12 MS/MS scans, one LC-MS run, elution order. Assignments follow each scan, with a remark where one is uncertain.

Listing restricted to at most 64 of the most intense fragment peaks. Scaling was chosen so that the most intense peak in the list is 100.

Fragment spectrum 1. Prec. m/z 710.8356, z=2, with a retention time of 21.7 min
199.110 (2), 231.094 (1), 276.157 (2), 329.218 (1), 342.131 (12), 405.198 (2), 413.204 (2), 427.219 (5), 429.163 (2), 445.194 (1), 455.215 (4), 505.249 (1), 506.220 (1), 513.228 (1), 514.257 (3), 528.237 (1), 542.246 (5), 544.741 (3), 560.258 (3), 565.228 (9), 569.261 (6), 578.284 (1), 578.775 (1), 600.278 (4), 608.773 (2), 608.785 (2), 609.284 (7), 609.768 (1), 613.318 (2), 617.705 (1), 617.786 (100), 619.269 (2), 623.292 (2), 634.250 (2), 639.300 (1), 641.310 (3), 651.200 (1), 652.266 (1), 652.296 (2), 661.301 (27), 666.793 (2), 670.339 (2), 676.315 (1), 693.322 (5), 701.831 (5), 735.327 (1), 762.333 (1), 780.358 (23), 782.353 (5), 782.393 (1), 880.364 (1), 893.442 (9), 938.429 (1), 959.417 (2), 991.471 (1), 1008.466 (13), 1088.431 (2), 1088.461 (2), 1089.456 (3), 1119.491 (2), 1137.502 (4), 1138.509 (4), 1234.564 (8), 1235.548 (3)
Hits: none found

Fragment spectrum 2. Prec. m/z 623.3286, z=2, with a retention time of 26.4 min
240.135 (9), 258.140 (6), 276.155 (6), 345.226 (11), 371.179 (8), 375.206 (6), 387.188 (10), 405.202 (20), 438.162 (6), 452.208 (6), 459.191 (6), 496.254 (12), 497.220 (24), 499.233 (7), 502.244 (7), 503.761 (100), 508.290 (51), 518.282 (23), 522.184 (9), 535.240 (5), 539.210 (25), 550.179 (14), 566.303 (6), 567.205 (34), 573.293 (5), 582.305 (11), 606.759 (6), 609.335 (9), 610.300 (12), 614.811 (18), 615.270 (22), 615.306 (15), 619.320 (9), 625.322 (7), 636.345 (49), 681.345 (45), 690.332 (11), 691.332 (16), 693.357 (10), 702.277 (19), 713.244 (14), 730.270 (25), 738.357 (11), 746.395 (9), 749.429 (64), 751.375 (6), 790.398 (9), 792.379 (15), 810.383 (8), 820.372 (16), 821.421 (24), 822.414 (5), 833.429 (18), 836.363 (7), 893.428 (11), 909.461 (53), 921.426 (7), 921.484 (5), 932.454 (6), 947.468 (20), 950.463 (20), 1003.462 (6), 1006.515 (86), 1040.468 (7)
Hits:
1) [Glu->pyro-Glu]-EKPC[Carbamidomethyl]LQYGLR, likely, 70%
Interpreted peaks:
240.135 9 b2
258.140 6 unknown
276.155 6 unknown
345.226 11 y3
371.179 8 unknown
375.206 6 unknown
387.188 10 unknown
405.202 20 unknown
438.162 6 unknown
452.208 6 unknown
459.191 6 unknown
496.254 12 unknown
497.220 24 b4
499.233 7 internal PC[Carbamidomethyl]LQ
502.244 7 unknown
503.761 100 y8^2+
508.290 51 y4
518.282 23 unknown
522.184 9 unknown
535.240 5 unknown
539.210 25 unknown
550.179 14 unknown
566.303 6 unknown
567.205 34 unknown
573.293 5 unknown
582.305 11 a5
606.759 6 unknown
609.335 9 unknown
610.300 12 b5
614.811 18 parent-NH3^2+
615.270 22 unknown
615.306 15 unknown
619.320 9 y5-NH3
625.322 7 unknown
636.345 49 y5
681.345 45 unknown
690.332 11 unknown
691.332 16 unknown
693.357 10 unknown
702.277 19 unknown
713.244 14 unknown
730.270 25 unknown
738.357 11 b6
746.395 9 unknown
749.429 64 y6
751.375 6 unknown
790.398 9 unknown
792.379 15 unknown
810.383 8 unknown
820.372 16 unknown
821.421 24 unknown
822.414 5 unknown
833.429 18 unknown
836.363 7 unknown
893.428 11 unknown
909.461 53 y7
921.426 7 unknown
921.484 5 unknown
932.454 6 unknown
947.468 20 unknown
950.463 20 unknown
1003.462 6 unknown
1006.515 86 y8
1040.468 7 unknown

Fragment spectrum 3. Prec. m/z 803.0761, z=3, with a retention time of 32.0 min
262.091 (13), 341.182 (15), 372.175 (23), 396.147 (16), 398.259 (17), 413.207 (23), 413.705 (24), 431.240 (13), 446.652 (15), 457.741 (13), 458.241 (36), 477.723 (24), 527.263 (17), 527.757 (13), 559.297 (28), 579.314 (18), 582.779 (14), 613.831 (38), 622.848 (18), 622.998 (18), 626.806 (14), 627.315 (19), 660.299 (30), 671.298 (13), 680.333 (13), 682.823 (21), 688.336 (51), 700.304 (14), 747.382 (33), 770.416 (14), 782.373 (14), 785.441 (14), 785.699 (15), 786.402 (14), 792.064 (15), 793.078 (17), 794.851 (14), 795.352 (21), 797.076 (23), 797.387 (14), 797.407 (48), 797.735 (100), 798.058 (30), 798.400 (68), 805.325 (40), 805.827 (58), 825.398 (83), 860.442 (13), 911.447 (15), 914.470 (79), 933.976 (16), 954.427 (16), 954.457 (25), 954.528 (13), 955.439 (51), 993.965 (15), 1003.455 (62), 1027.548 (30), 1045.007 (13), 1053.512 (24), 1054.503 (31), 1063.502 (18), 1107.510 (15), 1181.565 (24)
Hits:
1) RLQQ[Ammonia-loss]SVSELTTQVEHEQQQR, long shot, 25%
2) RLQ[Ammonia-loss]QSVSELTTQVEHEQQQR, long shot, 10%
Interpreted peaks for the leading candidate:
262.091 13 unknown
341.182 15 unknown
372.175 23 unknown
396.147 16 unknown
398.259 17 b3
413.207 23 y6^2+
413.705 24 y6^2+ M+1
431.240 13 y3
446.652 15 unknown
457.741 13 unknown
458.241 36 unknown
477.723 24 y7^2+
527.263 17 y8^2+
527.757 13 unknown
559.297 28 y4
579.314 18 unknown
582.779 14 y9-NH3^2+
613.831 38 b11^2+
622.848 18 unknown
622.998 18 unknown
626.806 14 unknown
627.315 19 unknown
660.299 30 unknown
671.298 13 y5-NH3
680.333 13 unknown
682.823 21 unknown
688.336 51 y5
700.304 14 unknown
747.382 33 unknown
770.416 14 unknown
782.373 14 unknown
785.441 14 unknown
785.699 15 unknown
786.402 14 unknown
792.064 15 unknown
793.078 17 unknown
794.851 14 unknown
795.352 21 unknown
797.076 23 parent-H2O^3+
797.387 14 parent-NH3^3+
797.407 48 parent-H2O^3+ M+1
797.735 100 parent-H2O^3+ M+2
798.058 30 unknown
798.400 68 unknown
805.325 40 unknown
805.827 58 unknown
825.398 83 y6
860.442 13 b15^2+
911.447 15 b8
914.470 79 unknown
933.976 16 unknown
954.427 16 y7
954.457 25 unknown
954.528 13 unknown
955.439 51 unknown
993.965 15 unknown
1003.455 62 unknown
1027.548 30 unknown
1045.007 13 unknown
1053.512 24 y8
1054.503 31 unknown
1063.502 18 unknown
1107.510 15 unknown
1181.565 24 y9

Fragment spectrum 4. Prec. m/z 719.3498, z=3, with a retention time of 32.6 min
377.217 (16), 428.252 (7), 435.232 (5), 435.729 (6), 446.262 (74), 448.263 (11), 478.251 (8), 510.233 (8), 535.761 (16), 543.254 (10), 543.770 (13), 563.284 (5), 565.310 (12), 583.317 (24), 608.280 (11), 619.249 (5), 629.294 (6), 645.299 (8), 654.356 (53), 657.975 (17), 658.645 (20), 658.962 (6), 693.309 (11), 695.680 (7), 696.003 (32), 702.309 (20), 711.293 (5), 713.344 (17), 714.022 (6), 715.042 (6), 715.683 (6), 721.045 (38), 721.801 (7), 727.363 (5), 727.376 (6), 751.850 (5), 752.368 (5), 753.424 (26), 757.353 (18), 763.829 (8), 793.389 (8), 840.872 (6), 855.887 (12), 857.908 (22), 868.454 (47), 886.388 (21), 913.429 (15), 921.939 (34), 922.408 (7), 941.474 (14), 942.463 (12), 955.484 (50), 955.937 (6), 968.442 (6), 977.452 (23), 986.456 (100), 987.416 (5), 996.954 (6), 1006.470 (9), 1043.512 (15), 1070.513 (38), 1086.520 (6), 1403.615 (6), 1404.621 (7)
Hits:
1) T[Dehydrated]IEKERADEM[Oxidation]SDVAHPTTK, long shot, 15%
2) TIEKERAD[Dehydrated]EM[Oxidation]SDVAHPTTK, long shot, 5%
3) TIE[Dehydrated]KERADEM[Oxidation]SDVAHPTTK, long shot, 5%
4) TIEKE[Dehydrated]RADEM[Oxidation]SDVAHPTTK, long shot, 5%
Interpreted peaks for the leading candidate:
377.217 16 y7^2+
428.252 7 y4-H2O
435.232 5 unknown
435.729 6 unknown
446.262 74 y4
448.263 11 unknown
478.251 8 y9^2+
510.233 8 unknown
535.761 16 unknown
543.254 10 y10-NH3^2+
543.770 13 unknown
563.284 5 unknown
565.310 12 y5-H2O
583.317 24 b5
608.280 11 unknown
619.249 5 unknown
629.294 6 unknown
645.299 8 unknown
654.356 53 y6
657.975 17 unknown
658.645 20 unknown
658.962 6 unknown
693.309 11 b12-H2O^2+
695.680 7 unknown
696.003 32 unknown
702.309 20 b12^2+
711.293 5 unknown
713.344 17 parent-H2O^3+
714.022 6 unknown
715.042 6 unknown
715.683 6 unknown
721.045 38 unknown
721.801 7 unknown
727.363 5 unknown
727.376 6 unknown
751.850 5 b13^2+
752.368 5 unknown
753.424 26 y7
757.353 18 unknown
763.829 8 unknown
793.389 8 unknown
840.872 6 unknown
855.887 12 b15^2+
857.908 22 unknown
868.454 47 y8
886.388 21 unknown
913.429 15 unknown
921.939 34 unknown
922.408 7 unknown
941.474 14 unknown
942.463 12 unknown
955.484 50 y9
955.937 6 unknown
968.442 6 unknown
977.452 23 unknown
986.456 100 unknown
987.416 5 unknown
996.954 6 b18-NH3^2+
1006.470 9 unknown
1043.512 15 unknown
1070.513 38 unknown
1086.520 6 unknown
1403.615 6 b12
1404.621 7 b12 M+1

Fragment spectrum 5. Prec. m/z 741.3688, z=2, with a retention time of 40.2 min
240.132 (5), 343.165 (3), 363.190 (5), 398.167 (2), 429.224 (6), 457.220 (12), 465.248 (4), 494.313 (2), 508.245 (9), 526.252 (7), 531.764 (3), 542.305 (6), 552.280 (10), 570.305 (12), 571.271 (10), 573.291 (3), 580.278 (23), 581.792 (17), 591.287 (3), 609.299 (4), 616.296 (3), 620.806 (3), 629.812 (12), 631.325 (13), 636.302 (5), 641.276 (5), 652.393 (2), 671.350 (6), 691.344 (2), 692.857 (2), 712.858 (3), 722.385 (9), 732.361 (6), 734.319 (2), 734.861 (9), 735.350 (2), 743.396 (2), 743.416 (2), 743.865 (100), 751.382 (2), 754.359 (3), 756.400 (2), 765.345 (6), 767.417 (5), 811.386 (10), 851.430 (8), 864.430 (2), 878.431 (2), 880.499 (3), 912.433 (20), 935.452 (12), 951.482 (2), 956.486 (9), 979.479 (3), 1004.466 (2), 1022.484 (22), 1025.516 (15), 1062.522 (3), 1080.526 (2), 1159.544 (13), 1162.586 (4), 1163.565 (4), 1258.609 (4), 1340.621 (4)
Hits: no reliable match

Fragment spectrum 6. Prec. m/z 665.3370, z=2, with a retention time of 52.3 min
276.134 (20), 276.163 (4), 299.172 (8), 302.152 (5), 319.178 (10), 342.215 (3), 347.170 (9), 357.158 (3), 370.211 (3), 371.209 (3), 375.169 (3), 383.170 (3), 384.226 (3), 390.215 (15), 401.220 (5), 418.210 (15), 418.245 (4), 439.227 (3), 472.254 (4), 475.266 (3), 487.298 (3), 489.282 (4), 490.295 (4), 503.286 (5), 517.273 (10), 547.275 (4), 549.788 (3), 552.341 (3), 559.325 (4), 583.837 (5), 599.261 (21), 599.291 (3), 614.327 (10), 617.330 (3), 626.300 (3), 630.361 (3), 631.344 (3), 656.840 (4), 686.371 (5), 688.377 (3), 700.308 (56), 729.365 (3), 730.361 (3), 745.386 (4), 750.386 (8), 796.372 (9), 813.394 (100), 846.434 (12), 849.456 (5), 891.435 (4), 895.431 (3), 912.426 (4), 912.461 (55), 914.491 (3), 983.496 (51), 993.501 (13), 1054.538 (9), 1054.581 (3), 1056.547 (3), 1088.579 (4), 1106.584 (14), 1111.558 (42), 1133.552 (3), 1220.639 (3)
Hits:
1) AFGAAVLTC[Carbamidomethyl]YT[Formyl]K, very likely, 90%
Interpreted peaks:
276.134 20 b3
276.163 4 y2
299.172 8 unknown
302.152 5 unknown
319.178 10 a4
342.215 3 unknown
347.170 9 b4
357.158 3 unknown
370.211 3 unknown
371.209 3 unknown
375.169 3 unknown
383.170 3 unknown
384.226 3 unknown
390.215 15 a5
401.220 5 unknown
418.210 15 b5
418.245 4 unknown
439.227 3 y3
472.254 4 unknown
475.266 3 unknown
487.298 3 unknown
489.282 4 unknown
490.295 4 unknown
503.286 5 unknown
517.273 10 b6
547.275 4 y10-H2O^2+
549.788 3 unknown
552.341 3 unknown
559.325 4 unknown
583.837 5 unknown
599.261 21 y4
599.291 3 unknown
614.327 10 unknown
617.330 3 unknown
626.300 3 unknown
630.361 3 b7
631.344 3 unknown
656.840 4 unknown
686.371 5 unknown
688.377 3 unknown
700.308 56 y5
729.365 3 unknown
730.361 3 unknown
745.386 4 unknown
750.386 8 unknown
796.372 9 y6-NH3
813.394 100 y6
846.434 12 unknown
849.456 5 unknown
891.435 4 b9
895.431 3 y7-NH3
912.426 4 unknown
912.461 55 y7
914.491 3 unknown
983.496 51 y8
993.501 13 unknown
1054.538 9 y9
1054.581 3 unknown
1056.547 3 unknown
1088.579 4 unknown
1106.584 14 unknown
1111.558 42 y10
1133.552 3 unknown
1220.639 3 unknown

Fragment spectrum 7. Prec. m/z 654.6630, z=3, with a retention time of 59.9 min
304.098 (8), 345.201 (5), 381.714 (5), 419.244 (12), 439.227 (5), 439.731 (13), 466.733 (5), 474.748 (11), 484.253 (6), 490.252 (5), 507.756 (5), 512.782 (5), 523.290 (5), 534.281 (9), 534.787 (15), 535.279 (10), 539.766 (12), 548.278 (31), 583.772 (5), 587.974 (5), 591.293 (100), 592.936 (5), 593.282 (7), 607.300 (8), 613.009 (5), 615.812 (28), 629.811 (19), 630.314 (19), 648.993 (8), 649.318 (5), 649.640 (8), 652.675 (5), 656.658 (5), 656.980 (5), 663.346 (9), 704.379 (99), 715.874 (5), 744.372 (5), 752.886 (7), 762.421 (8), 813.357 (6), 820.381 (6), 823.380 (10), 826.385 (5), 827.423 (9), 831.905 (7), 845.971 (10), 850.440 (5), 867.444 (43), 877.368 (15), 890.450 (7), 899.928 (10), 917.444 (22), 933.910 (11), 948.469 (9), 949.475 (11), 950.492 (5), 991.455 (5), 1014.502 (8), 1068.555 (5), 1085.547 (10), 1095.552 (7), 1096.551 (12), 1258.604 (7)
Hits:
1) KYEGK[Carbamidomethyl]VDAFYIGDMLR, likely, 65%
Interpreted peaks:
304.098 8 internal GDM
345.201 5 unknown
381.714 5 b6^2+
419.244 12 y3
439.227 5 b7^2+
439.731 13 unknown
466.733 5 unknown
474.748 11 b8^2+
484.253 6 unknown
490.252 5 unknown
507.756 5 y8^2+
512.782 5 unknown
523.290 5 unknown
534.281 9 y4
534.787 15 unknown
535.279 10 unknown
539.766 12 b9-NH3^2+
548.278 31 b9^2+
583.772 5 unknown
587.974 5 unknown
591.293 100 y5
592.936 5 unknown
593.282 7 unknown
607.300 8 unknown
613.009 5 unknown
615.812 28 unknown
629.811 19 b10^2+
630.314 19 b10^2+ M+1
648.993 8 parent-NH3^3+
649.318 5 unknown
649.640 8 unknown
652.675 5 unknown
656.658 5 unknown
656.980 5 unknown
663.346 9 b5
704.379 99 y6
715.874 5 unknown
744.372 5 unknown
752.886 7 unknown
762.421 8 b6
813.357 6 unknown
820.381 6 unknown
823.380 10 unknown
826.385 5 unknown
827.423 9 unknown
831.905 7 unknown
845.971 10 unknown
850.440 5 unknown
867.444 43 y7
877.368 15 unknown
890.450 7 unknown
899.928 10 unknown
917.444 22 y15^2+
933.910 11 unknown
948.469 9 b8
949.475 11 unknown
950.492 5 unknown
991.455 5 unknown
1014.502 8 y8
1068.555 5 unknown
1085.547 10 y9
1095.552 7 b9
1096.551 12 unknown
1258.604 7 b10

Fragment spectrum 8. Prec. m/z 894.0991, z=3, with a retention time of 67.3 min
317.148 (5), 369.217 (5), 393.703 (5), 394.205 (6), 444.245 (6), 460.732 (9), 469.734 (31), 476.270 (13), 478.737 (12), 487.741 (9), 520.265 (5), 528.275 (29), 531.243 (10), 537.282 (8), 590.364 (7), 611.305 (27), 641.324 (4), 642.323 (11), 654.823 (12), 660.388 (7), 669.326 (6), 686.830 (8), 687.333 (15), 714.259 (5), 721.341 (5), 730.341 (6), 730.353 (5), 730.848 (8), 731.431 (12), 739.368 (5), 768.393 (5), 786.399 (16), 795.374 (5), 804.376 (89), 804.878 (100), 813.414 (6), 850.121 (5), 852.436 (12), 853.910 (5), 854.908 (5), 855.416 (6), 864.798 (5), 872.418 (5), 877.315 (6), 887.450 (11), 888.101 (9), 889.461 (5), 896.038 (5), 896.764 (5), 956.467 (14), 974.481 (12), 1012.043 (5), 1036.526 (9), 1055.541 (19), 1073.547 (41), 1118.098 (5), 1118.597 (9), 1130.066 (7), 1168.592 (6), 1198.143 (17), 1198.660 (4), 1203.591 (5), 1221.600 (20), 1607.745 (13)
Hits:
1) EDKGTGVVTSVPSDSP[Oxidation]DDFAALTDLK, long shot, 35%
Interpreted peaks:
317.148 5 unknown
369.217 5 unknown
393.703 5 b8^2+
394.205 6 unknown
444.245 6 unknown
460.732 9 unknown
469.734 31 unknown
476.270 13 y4
478.737 12 b10-H2O^2+
487.741 9 b10^2+
520.265 5 unknown
528.275 29 b11-H2O^2+
531.243 10 b5
537.282 8 b11^2+
590.364 7 unknown
611.305 27 y11^2+
641.324 4 unknown
642.323 11 unknown
654.823 12 y12^2+
660.388 7 y6
669.326 6 b7-H2O
686.830 8 b14^2+
687.333 15 b7
714.259 5 unknown
721.341 5 b15-H2O^2+
730.341 6 unknown
730.353 5 b15^2+
730.848 8 unknown
731.431 12 y7
739.368 5 unknown
768.393 5 b8-H2O
786.399 16 b8
795.374 5 y15-H2O^2+
804.376 89 y15^2+
804.878 100 y15^2+ M+1
813.414 6 unknown
850.121 5 unknown
852.436 12 unknown
853.910 5 y16^2+
854.908 5 unknown
855.416 6 unknown
864.798 5 unknown
872.418 5 unknown
877.315 6 unknown
887.450 11 b9
888.101 9 parent-H2O^3+
889.461 5 unknown
896.038 5 unknown
896.764 5 unknown
956.467 14 b10-H2O
974.481 12 b10
1012.043 5 unknown
1036.526 9 unknown
1055.541 19 b11-H2O
1073.547 41 b11
1118.098 5 unknown
1118.597 9 unknown
1130.066 7 unknown
1168.592 6 unknown
1198.143 17 unknown
1198.660 4 unknown
1203.591 5 y11-H2O
1221.600 20 y11
1607.745 13 y15

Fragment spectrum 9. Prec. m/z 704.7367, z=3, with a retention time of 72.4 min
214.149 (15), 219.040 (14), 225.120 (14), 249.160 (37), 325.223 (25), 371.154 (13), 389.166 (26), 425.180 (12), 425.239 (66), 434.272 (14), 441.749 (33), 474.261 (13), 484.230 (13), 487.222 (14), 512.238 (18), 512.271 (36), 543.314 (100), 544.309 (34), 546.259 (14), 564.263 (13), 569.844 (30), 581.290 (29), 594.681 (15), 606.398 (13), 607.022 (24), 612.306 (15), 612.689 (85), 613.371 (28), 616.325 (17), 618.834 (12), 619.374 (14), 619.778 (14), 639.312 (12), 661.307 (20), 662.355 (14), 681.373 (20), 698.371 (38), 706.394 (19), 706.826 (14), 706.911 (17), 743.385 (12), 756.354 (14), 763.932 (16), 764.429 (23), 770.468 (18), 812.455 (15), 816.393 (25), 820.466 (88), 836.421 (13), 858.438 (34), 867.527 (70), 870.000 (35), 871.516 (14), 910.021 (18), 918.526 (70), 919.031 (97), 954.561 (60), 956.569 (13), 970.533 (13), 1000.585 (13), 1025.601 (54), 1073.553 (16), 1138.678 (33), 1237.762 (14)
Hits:
1) IYPVLDSSVLASPVKPALDK, likely, 75%
Interpreted peaks:
214.149 15 unknown
219.040 14 unknown
225.120 14 unknown
249.160 37 a2
325.223 25 internal PVK
371.154 13 unknown
389.166 26 internal DSSV
425.180 12 unknown
425.239 66 internal PVLD
434.272 14 y8^2+
441.749 33 unknown
474.261 13 unknown
484.230 13 unknown
487.222 14 unknown
512.238 18 unknown
512.271 36 internal PVLDS
543.314 100 y5
544.309 34 unknown
546.259 14 unknown
564.263 13 unknown
569.844 30 y11^2+
581.290 29 unknown
594.681 15 unknown
606.398 13 internal PVKPAL
607.022 24 unknown
612.306 15 unknown
612.689 85 y18^3+
613.371 28 unknown
616.325 17 unknown
618.834 12 unknown
619.374 14 y12^2+
619.778 14 unknown
639.312 12 unknown
661.307 20 unknown
662.355 14 unknown
681.373 20 unknown
698.371 38 unknown
706.394 19 unknown
706.826 14 unknown
706.911 17 unknown
743.385 12 unknown
756.354 14 unknown
763.932 16 y15^2+
764.429 23 y15^2+ M+1
770.468 18 y7
812.455 15 unknown
816.393 25 unknown
820.466 88 y16^2+
836.421 13 unknown
858.438 34 unknown
867.527 70 y8
870.000 35 y17^2+
871.516 14 unknown
910.021 18 y18-NH3^2+
918.526 70 y18^2+
919.031 97 y18^2+ M+1
954.561 60 y9
956.569 13 unknown
970.533 13 unknown
1000.585 13 unknown
1025.601 54 y10
1073.553 16 unknown
1138.678 33 y11
1237.762 14 y12

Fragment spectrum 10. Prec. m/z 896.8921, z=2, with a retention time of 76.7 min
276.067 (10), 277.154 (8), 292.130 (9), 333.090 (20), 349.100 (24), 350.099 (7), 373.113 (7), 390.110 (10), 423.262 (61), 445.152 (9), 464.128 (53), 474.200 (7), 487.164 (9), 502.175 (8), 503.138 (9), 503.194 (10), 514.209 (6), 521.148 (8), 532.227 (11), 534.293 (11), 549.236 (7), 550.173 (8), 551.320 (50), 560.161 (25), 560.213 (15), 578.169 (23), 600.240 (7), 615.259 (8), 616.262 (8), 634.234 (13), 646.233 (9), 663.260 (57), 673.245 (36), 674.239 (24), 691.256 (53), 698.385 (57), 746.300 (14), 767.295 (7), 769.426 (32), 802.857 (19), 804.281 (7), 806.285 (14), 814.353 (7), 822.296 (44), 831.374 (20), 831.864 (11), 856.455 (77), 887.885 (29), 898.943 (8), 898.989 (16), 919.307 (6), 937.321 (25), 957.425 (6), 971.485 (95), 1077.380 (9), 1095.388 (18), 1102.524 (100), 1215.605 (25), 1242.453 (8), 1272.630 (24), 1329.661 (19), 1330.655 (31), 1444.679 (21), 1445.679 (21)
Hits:
1) MGC[Carbamidomethyl]DGGLMDSAFQYIK, near certain, 99%
Interpreted peaks:
276.067 10 internal C[Carbamidomethyl]D
277.154 8 internal YI
292.130 9 internal QY
333.090 20 unknown
349.100 24 b3
350.099 7 unknown
373.113 7 unknown
390.110 10 internal GC[Carbamidomethyl]DG
423.262 61 y3
445.152 9 unknown
464.128 53 b4
474.200 7 unknown
487.164 9 unknown
502.175 8 unknown
503.138 9 b5-H2O
503.194 10 unknown
514.209 6 unknown
521.148 8 b5
532.227 11 unknown
534.293 11 y4-NH3
549.236 7 unknown
550.173 8 a6
551.320 50 y4
560.161 25 b6-H2O
560.213 15 unknown
578.169 23 b6
600.240 7 unknown
615.259 8 unknown
616.262 8 unknown
634.234 13 unknown
646.233 9 unknown
663.260 57 a7
673.245 36 b7-H2O
674.239 24 unknown
691.256 53 b7
698.385 57 y5
746.300 14 unknown
767.295 7 unknown
769.426 32 y6
802.857 19 y14^2+
804.281 7 b8-H2O
806.285 14 unknown
814.353 7 unknown
822.296 44 b8
831.374 20 y15^2+
831.864 11 unknown
856.455 77 y7
887.885 29 parent-H2O^2+
898.943 8 unknown
898.989 16 unknown
919.307 6 b9-H2O
937.321 25 b9
957.425 6 unknown
971.485 95 y8
1077.380 9 b11-H2O
1095.388 18 b11
1102.524 100 y9
1215.605 25 y10
1242.453 8 b12
1272.630 24 y11
1329.661 19 y12
1330.655 31 y12 M+1
1444.679 21 y13
1445.679 21 y13 M+1

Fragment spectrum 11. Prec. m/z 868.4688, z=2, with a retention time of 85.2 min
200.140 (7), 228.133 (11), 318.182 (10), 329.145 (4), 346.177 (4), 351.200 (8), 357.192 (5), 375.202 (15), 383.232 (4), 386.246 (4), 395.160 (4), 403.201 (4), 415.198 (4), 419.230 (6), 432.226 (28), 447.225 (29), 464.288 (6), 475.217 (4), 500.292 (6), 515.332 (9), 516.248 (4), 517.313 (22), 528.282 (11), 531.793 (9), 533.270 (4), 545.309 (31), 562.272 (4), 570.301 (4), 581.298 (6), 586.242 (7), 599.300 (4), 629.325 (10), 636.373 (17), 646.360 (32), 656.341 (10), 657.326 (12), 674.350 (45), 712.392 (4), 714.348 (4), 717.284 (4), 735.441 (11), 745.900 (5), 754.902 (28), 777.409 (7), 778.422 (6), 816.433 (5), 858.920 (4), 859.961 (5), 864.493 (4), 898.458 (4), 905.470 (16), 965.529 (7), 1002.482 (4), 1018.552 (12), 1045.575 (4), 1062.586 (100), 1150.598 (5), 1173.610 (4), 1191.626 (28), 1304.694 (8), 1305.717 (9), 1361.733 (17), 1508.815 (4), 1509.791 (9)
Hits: no reliable match

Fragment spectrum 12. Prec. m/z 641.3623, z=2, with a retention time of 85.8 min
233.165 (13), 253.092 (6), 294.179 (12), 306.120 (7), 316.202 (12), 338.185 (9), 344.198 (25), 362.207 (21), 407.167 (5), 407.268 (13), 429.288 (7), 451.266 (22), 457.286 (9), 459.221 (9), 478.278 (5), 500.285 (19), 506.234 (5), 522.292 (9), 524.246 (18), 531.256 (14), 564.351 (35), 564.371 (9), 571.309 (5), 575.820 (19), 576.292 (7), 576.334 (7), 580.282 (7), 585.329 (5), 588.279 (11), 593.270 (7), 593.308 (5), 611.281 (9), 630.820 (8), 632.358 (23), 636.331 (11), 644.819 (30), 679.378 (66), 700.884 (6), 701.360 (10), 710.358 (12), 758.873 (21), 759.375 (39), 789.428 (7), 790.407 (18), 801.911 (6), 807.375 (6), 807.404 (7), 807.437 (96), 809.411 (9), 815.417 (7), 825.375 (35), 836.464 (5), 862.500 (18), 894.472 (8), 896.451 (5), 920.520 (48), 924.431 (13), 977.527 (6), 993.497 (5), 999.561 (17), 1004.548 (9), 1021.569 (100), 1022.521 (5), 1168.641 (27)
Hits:
1) IFTLQDLLYR, near certain, 99%
Interpreted peaks:
233.165 13 a2
253.092 6 unknown
294.179 12 unknown
306.120 7 unknown
316.202 12 unknown
338.185 9 y2
344.198 25 b3-H2O
362.207 21 b3
407.167 5 unknown
407.268 13 unknown
429.288 7 unknown
451.266 22 y3
457.286 9 b4-H2O
459.221 9 unknown
478.278 5 unknown
500.285 19 unknown
506.234 5 unknown
522.292 9 unknown
524.246 18 unknown
531.256 14 unknown
564.351 35 y4
564.371 9 unknown
571.309 5 unknown
575.820 19 y9-H2O^2+
576.292 7 unknown
576.334 7 unknown
580.282 7 unknown
585.329 5 unknown
588.279 11 unknown
593.270 7 unknown
593.308 5 unknown
611.281 9 unknown
630.820 8 unknown
632.358 23 parent-H2O^2+
636.331 11 unknown
644.819 30 unknown
679.378 66 y5
700.884 6 unknown
701.360 10 unknown
710.358 12 unknown
758.873 21 unknown
759.375 39 unknown
789.428 7 y6-H2O
790.407 18 y6-NH3
801.911 6 unknown
807.375 6 unknown
807.404 7 unknown
807.437 96 y6
809.411 9 unknown
815.417 7 unknown
825.375 35 unknown
836.464 5 unknown
862.500 18 unknown
894.472 8 unknown
896.451 5 unknown
920.520 48 y7
924.431 13 unknown
977.527 6 unknown
993.497 5 unknown
999.561 17 unknown
1004.548 9 y8-NH3
1021.569 100 y8
1022.521 5 unknown
1168.641 27 y9

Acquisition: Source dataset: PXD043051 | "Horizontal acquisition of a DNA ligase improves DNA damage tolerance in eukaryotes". The sample under study is from Adineta vaga. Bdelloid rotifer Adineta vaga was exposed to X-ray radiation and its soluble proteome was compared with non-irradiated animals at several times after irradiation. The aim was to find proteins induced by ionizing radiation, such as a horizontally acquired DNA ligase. Sample details: material: whole animal soluble protein extract. Protein digestion was performed with trypsin. MS instrument: timsTOF Pro.